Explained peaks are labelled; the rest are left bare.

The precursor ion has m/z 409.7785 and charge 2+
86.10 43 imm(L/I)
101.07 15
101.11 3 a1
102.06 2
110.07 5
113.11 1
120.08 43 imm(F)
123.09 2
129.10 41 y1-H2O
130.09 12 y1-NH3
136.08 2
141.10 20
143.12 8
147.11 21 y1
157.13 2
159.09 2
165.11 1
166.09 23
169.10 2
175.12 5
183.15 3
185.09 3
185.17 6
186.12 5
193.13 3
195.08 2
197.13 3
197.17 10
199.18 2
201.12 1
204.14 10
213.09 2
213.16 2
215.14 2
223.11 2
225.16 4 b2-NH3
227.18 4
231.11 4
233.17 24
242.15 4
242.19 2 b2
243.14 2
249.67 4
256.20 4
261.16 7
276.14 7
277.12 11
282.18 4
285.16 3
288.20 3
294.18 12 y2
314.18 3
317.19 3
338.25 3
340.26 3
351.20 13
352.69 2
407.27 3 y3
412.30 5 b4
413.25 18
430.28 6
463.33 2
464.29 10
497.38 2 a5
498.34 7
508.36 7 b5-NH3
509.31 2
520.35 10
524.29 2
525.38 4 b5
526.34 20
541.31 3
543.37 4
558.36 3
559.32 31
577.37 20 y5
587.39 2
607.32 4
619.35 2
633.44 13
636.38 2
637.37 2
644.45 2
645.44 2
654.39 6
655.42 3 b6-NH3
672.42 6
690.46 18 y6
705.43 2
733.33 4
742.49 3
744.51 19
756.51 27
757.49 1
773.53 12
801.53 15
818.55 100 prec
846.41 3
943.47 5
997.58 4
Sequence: KIAVIFK
Confidence: highly likely
Elemental formula: C41H71N9O8
Monoisotopic mass: 817.5426 Da
Share of listed intensity explained: 40%
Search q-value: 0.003
Protein match: ATP-dependent RNA helicase DHX29 (DHX29, Q7Z478)
Protein positions: 1324-1330
Observed mass: 817.542 Da
Order not shown by the fragments: A3-V4

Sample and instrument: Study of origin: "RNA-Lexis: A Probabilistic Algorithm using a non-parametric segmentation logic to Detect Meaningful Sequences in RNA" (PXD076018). Taxon: Homo sapiens. Protease for the digest: trypsin. The mass spectrometer was Orbitrap Exploris 480. Where isotope peaks gave a fragment's charge, it was converted to its singly charged m/z.